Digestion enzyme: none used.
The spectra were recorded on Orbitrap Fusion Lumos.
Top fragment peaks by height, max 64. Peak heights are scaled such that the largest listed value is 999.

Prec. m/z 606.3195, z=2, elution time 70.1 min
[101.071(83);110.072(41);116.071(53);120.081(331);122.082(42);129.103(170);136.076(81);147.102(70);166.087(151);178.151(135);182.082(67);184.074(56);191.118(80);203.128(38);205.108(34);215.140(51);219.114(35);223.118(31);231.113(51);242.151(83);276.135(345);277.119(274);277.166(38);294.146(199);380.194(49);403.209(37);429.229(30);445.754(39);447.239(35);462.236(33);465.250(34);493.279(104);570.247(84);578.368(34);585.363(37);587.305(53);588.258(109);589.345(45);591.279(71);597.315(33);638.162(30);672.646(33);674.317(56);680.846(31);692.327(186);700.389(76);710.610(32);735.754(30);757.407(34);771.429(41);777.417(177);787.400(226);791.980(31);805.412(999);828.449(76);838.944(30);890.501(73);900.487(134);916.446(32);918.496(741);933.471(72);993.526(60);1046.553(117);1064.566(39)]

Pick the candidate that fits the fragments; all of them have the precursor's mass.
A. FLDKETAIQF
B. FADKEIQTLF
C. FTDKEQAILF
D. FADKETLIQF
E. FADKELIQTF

The answer is D. Matches (b and y ions) = 7 for A, 8 for B, 4 for C, 12 for D and 7 for E.

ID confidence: confident
Peak annotations:
imm(Q) 101.07
imm(F) 120.08
y1 166.09
a2 191.12
internal TL 215.14
b2 219.11
internal IQ 242.15
y2-H2O 276.14
y2-NH3 277.12
y2 294.15
b7 2+ 403.21
b4 462.24
b5 591.28
parent-H2O 2+ 597.32
b6-H2O 674.32
b6 692.33
a7 777.42
b7-H2O 787.40
b7 805.41
a8 890.50
b8-H2O 900.49
b8 918.50
y8 993.53
b9 1046.55
y9 1064.57